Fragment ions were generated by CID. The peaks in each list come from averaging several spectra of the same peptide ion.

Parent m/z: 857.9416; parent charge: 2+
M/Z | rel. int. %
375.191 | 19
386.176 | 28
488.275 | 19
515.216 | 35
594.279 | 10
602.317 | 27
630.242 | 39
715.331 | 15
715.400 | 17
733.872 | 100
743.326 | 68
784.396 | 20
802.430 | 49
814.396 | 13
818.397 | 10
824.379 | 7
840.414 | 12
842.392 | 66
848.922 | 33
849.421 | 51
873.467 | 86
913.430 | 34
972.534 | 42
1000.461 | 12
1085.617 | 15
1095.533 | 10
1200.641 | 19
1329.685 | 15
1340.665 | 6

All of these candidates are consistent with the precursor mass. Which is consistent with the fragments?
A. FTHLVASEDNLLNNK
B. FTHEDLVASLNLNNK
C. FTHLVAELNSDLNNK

The peptide is FTHEDLVASLNLNNK (B).

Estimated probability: 99%
Annotation: 375.191 = y(3), 386.176 = b(3), 488.275 = y(4), 515.216 = b(4), 602.317 = y(5), 630.242 = b(5), 715.331 = a(6), 715.400 = y(6), 733.872 = y(13)++, 743.326 = b(6), 784.396 = y(14)++, 802.430 = y(7), 814.396 = a(7), 824.379 = b(7)-H2O, 842.392 = b(7), 848.922 = precursor-H2O++, 849.421 = precursor-NH3++, 873.467 = y(8), 913.430 = b(8), 972.534 = y(9), 1000.461 = b(9), 1085.617 = y(10), 1095.533 = b(10)-H2O, 1200.641 = y(11), 1329.685 = y(12), 1340.665 = b(12)